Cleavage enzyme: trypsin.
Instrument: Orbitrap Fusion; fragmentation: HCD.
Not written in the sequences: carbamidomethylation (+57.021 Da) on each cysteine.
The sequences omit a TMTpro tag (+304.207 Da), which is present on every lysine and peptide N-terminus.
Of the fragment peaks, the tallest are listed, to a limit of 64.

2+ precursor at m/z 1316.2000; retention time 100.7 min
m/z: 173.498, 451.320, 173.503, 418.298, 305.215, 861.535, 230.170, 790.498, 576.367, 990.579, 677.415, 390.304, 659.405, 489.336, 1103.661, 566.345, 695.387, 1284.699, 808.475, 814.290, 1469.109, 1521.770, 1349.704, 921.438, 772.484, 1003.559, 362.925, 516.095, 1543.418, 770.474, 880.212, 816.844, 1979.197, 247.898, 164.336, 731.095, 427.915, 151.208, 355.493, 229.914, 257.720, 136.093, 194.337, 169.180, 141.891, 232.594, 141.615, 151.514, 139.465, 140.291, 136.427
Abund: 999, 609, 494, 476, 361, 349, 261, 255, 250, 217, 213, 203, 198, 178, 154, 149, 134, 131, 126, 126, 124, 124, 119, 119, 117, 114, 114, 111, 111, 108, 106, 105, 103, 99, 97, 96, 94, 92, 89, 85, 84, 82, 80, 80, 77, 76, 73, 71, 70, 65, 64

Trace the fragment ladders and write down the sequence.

Precursor at m/z 1316.2000 and 2+, hence neutral mass 2630.385 Da.

Reading the y ions from the C-terminus, with water plus a proton (19.018) as the start:
y1 451.320: +432.302 = K(+304.21)
y2 566.345: +115.025 = D
y3 695.387: +129.042 = E
y4 808.475: +113.088 = L/I
From: last y ion; to: whole peptide (MH+); difference: 1822.92 = a gap, not read here

Reading from the N-terminal end, the b series starts at a proton (1.007):
b1 418.298: +417.291 = L/I with the terminal +304.21
b2 489.336: +71.038 = A
b3 576.367: +87.031 = S
b4 677.415: +101.048 = T
b5 790.498: +113.083 = L/I
b6 861.535: +71.037 = A
b7 990.579: +129.044 = E
b8 1103.661: +113.082 = L/I

Between the cleavages of b 1103.661 and y 808.475, by the precursor mass: 720.26 = a gap, not read here

That gives LASTLAEL{720.26}LEDK; these steps do not settle the rest. L = Leu or Ile.

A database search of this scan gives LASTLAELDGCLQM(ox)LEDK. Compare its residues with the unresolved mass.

720.26 = DGC(cam)LQM(ox) (calculated 720.257)
Its calculated mass is 2630.379 Da, and the precursor gives 2630.385.

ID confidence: 0.99
Fragment annotation: 451.320 [y1], 418.298 [b1], 305.215 [cleaved tag], 861.535 [b6], 790.498 [b5], 576.367 [b3], 990.579 [b7], 677.415 [b4], 390.304 [a1], 659.405 [b4-H2O], 489.336 [b2], 1103.661 [b8], 566.345 [y2], 695.387 [y3], 808.475 [y4], 1349.704 [y9-CH4SO], 772.484 [b5-H2O]